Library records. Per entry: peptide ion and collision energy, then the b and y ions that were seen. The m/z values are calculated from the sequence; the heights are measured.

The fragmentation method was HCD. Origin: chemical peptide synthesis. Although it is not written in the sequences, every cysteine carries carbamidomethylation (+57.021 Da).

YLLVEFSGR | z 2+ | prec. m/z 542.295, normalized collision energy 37
1. {175.119, 11} <y1>
2. {232.140, 4} <y2>
3. {277.155, 78} <b2>
4. {319.172, 9} <y3>
5. {347.680, 1} <y6(2+)>
6. {390.239, 8} <b3>
7. {466.241, 42} <y4>
8. {595.283, 69} <y5>
9. {694.352, 76} <y6>
10. {765.418, 1} <b6>
11. {807.436, 100} <y7>
12. {920.520, 10} <y8>

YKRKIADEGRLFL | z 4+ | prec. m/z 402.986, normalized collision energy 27
1. {132.102, 27} <y1>
2. {279.170, 5} <y2>
3. {288.684, 1} <b4(2+)>
4. {292.166, 1} <b2>
5. {292.508, 2} <b7(3+)>
6. {335.522, 1} <b8(3+)>
7. {345.227, 13} <b5(2+)>
8. {380.745, 8} <b6(2+)>
9. {387.892, 1} <y10(3+)>
10. {406.563, 93} <b10(3+)>
11. {438.259, 17} <b7(2+)>
12. {439.926, 1} <y11(3+)>
13. {444.258, 54} <b11(3+)>
14. {448.267, 1} <b3>
15. {493.281, 100} <b12(3+)>
16. {502.780, 4} <b8(2+)>
17. {531.291, 1} <b9(2+)>
18. {548.355, 1} <y4>
19. {576.362, 2} <b4>
20. {605.377, 4} <y5>
21. {609.341, 12} <b10(2+)>
22. {665.883, 14} <b11(2+)>
23. {689.446, 1} <b5>
24. {875.510, 1} <b7>

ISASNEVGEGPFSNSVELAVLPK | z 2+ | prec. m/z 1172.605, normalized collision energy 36
1. {147.113, 16} <y1>
2. {201.123, 12} <b2>
3. {244.166, 100} <y2>
4. {357.250, 30} <y3>
5. {456.318, 5} <y4>
6. {473.235, 8} <b5>
7. {527.355, 14} <y5>
8. {602.278, 16} <b6>
9. {640.439, 12} <y6>
10. {701.346, 10} <b7>
11. {769.482, 9} <y7>
12. {1156.657, 4} <y11>
13. {1457.800, 9} <y14>
14. {1643.864, 12} <y16>

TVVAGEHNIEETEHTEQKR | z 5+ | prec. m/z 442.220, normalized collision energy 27
1. {175.119, 8} <y1>
2. {201.123, 20} <b2>
3. {399.714, 8} <y6(2+)>
4. {464.236, 5} <y7(2+)>
5. {514.760, 7} <y8(2+)>
6. {550.933, 19} <y13(3+)>
7. {560.315, 4} <y4>
8. {579.281, 13} <y9(2+)>
9. {593.947, 5} <y14(3+)>
10. {612.954, 58} <y15(3+)>
11. {636.633, 100} <y16(3+)>
12. {643.802, 8} <y10(2+)>
13. {661.363, 6} <y5>
14. {669.656, 3} <y17(3+)>
15. {700.344, 9} <y11(2+)>
16. {757.366, 10} <y12(2+)>
17. {825.895, 3} <y13(2+)>

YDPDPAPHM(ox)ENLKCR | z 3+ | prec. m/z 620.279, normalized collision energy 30
1. {175.119, 2} <y1>
2. {279.098, 18} <b2>
3. {335.150, 2} <y2>
4. {463.245, 1} <y3>
5. {483.728, 2} <y7(2+)>
6. {491.177, 1} <b4>
7. {552.258, 5} <y8(2+)>
8. {600.784, 47} <y9(2+)>
9. {636.303, 6} <y10(2+)>
10. {684.829, 100} <y11(2+)>
11. {690.372, 2} <y5>
12. {742.343, 9} <y12(2+)>
13. {790.869, 30} <y13(2+)>
14. {819.414, 2} <y6>
15. {848.383, 2} <y14(2+)>
16. {893.379, 1} <b8>
17. {966.450, 3} <y7>
18. {1200.561, 4} <y9>

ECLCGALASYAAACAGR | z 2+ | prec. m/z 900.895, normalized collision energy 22
1. {175.119, 4} <y1>
2. {232.140, 12} <y2>
3. {290.081, 11} <b2>
4. {303.178, 12} <y3>
5. {403.165, 14} <b3>
6. {463.208, 31} <y4>
7. {534.245, 30} <y5>
8. {563.195, 12} <b4>
9. {605.282, 43} <y6>
10. {676.320, 41} <y7>
11. {691.254, 29} <b6>
12. {699.816, 6} <y14(2+)>
13. {756.358, 22} <y15(2+)>
14. {804.338, 35} <b7>
15. {839.383, 39} <y8>
16. {875.375, 41} <b8>
17. {926.415, 84} <y9>
18. {962.407, 14} <b9>
19. {997.452, 100} <y10>
20. {1110.536, 62} <y11>
21. {1125.470, 4} <b10>
22. {1196.507, 12} <b11>
23. {1238.595, 37} <y13>
24. {1267.545, 12} <b12>
25. {1338.582, 6} <b13>
26. {1398.625, 19} <y14>

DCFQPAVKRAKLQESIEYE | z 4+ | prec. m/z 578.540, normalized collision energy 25
1. {148.060, 100} <y1>
2. {276.065, 33} <b2>
3. {311.124, 39} <y2>
4. {423.133, 6} <b3>
5. {440.166, 5} <y3>
6. {551.192, 6} <b4>
7. {557.959, 3} <b14(3+)>
8. {569.785, 9} <y9(2+)>
9. {586.970, 5} <b15(3+)>
10. {587.295, 4} <b10(2+)>
11. {624.665, 20} <b16(3+)>
12. {651.343, 4} <b11(2+)>
13. {667.679, 89} <b17(3+)>
14. {679.365, 6} <y17(3+)>
15. {722.033, 22} <b18(3+)>
16. {796.936, 5} <y13(2+)>
17. {836.435, 3} <b14(2+)>
18. {879.951, 4} <b15(2+)>
19. {880.981, 4} <y15(2+)>
20. {936.493, 8} <b16(2+)>
21. {945.010, 17} <y16(2+)>
22. {1001.015, 26} <b17(2+)>

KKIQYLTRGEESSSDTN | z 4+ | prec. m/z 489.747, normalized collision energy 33
1. {129.102, 45} <b2(2+)>
2. {133.061, 100} <y1>
3. {234.108, 11} <y2>
4. {257.197, 6} <b2>
5. {331.205, 1} <b5(2+)>
6. {370.281, 6} <b3>
7. {387.747, 1} <b6(2+)>
8. {449.586, 5} <b11(3+)>
9. {478.596, 6} <b12(3+)>
10. {498.340, 2} <b4>
11. {516.322, 1} <b8(2+)>
12. {608.643, 3} <b16(3+)>
13. {609.354, 7} <b10(2+)>
14. {661.403, 2} <b5>
15. {673.875, 17} <b11(2+)>
16. {717.391, 16} <b12(2+)>
17. {760.907, 14} <b13(2+)>
18. {804.423, 8} <b14(2+)>
19. {861.936, 23} <b15(2+)>

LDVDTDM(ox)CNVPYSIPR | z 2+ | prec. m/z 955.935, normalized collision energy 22
1. {175.119, 2} <y1>
2. {229.118, 2} <b2>
3. {272.172, 56} <y2>
4. {328.187, 3} <b3>
5. {385.256, 10} <y3>
6. {443.214, 4} <b4>
7. {472.288, 10} <y4>
8. {544.261, 3} <b5>
9. {626.794, 1} <y10(2+)>
10. {635.351, 3} <y5>
11. {659.288, 3} <b6>
12. {684.308, 1} <y11(2+)>
13. {732.404, 100} <y6>
14. {734.832, 2} <y12(2+)>
15. {792.345, 3} <y13(2+)>
16. {806.324, 3} <b7>
17. {831.472, 5} <y7>
18. {841.879, 5} <y14(2+)>
19. {945.515, 3} <y8>
20. {966.354, 2} <b8>
21. {1080.397, 4} <b9>
22. {1105.546, 5} <y9>
23. {1179.466, 36} <b10>
24. {1252.581, 3} <y10>
25. {1276.518, 1} <b11>
26. {1367.608, 4} <y11>
27. {1439.582, 3} <b12>
28. {1468.656, 2} <y12>
29. {1526.614, 2} <b13>
30. {1583.683, 2} <y13>
31. {1639.698, 5} <b14>

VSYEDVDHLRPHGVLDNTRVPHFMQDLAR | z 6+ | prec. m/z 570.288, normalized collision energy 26
1. {175.119, 7} <y1>
2. {187.108, 45} <b2>
3. {246.156, 3} <y2>
4. {301.666, 2} <y5(2+)>
5. {359.240, 15} <y3>
6. {367.187, 4} <y6(2+)>
7. {440.721, 16} <y7(2+)>
8. {474.267, 16} <y4>
9. {528.940, 24} <y13(3+)>
10. {567.283, 6} <y14(3+)>
11. {594.241, 4} <b5>
12. {602.326, 46} <y5>
13. {604.977, 2} <y15(3+)>
14. {607.311, 6} <y10(2+)>
15. {685.362, 5} <y11(2+)>
16. {733.366, 30} <y6>
17. {735.044, 7} <y19(3+)>
18. {735.885, 100} <y12(2+)>
19. {768.389, 89} <b20(3+)>
20. {880.435, 7} <y7>

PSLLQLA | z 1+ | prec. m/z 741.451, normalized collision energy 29
1. {185.092, 7} <b2>
2. {298.176, 67} <b3>
3. {331.198, 20} <y3>
4. {411.260, 47} <b4>
5. {539.319, 100} <b5>
6. {652.403, 79} <b6>

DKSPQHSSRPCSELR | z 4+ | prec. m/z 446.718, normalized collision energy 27
1. {175.119, 4} <y1>
2. {244.129, 7} <b2>
3. {278.640, 1} <b5(2+)>
4. {288.203, 13} <y2>
5. {331.161, 5} <b3>
6. {347.169, 6} <b6(2+)>
7. {381.184, 1} <y6(2+)>
8. {390.685, 3} <b7(2+)>
9. {410.200, 18} <y10(3+)>
10. {428.214, 2} <b4>
11. {434.201, 1} <b8(2+)>
12. {452.886, 4} <y11(3+)>
13. {459.235, 1} <y7(2+)>
14. {485.237, 31} <y12(3+)>
15. {499.556, 3} <b13(3+)>
16. {502.751, 12} <y8(2+)>
17. {504.278, 2} <y4>
18. {514.248, 100} <y13(3+)>
19. {537.251, 2} <b14(3+)>
20. {546.267, 58} <y9(2+)>
21. {556.273, 6} <b5>
22. {556.946, 5} <y14(3+)>
23. {614.796, 45} <y10(2+)>
24. {678.826, 7} <y11(2+)>
25. {684.310, 1} <b12(2+)>
26. {693.331, 1} <b6>
27. {727.352, 4} <y12(2+)>
28. {748.831, 1} <b13(2+)>
29. {761.361, 2} <y6>

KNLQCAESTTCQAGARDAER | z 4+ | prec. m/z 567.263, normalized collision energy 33
1. {175.119, 18} <y1>
2. {242.648, 3} <b4(2+)>
3. {243.145, 2} <b2>
4. {304.162, 1} <y2>
5. {322.663, 6} <b5(2+)>
6. {356.229, 3} <b3>
7. {358.181, 2} <b6(2+)>
8. {375.199, 10} <y3>
9. {378.509, 1} <y10(3+)>
10. {387.696, 3} <y7(2+)>
11. {412.191, 2} <y11(3+)>
12. {422.703, 2} <b7(2+)>
13. {423.215, 7} <y8(2+)>
14. {484.288, 9} <b4>
15. {487.244, 12} <y9(2+)>
16. {490.226, 2} <y4>
17. {567.266, 100} <b10(2+)>
18. {617.783, 34} <y11(2+)>
19. {644.318, 9} <b5>
20. {668.307, 18} <y12(2+)>
21. {711.823, 42} <y13(2+)>
22. {713.317, 5} <y19(3+)>
23. {715.356, 10} <b6>
24. {776.344, 16} <y14(2+)>
25. {811.863, 4} <y15(2+)>
26. {844.398, 5} <b7>
27. {931.430, 2} <b8>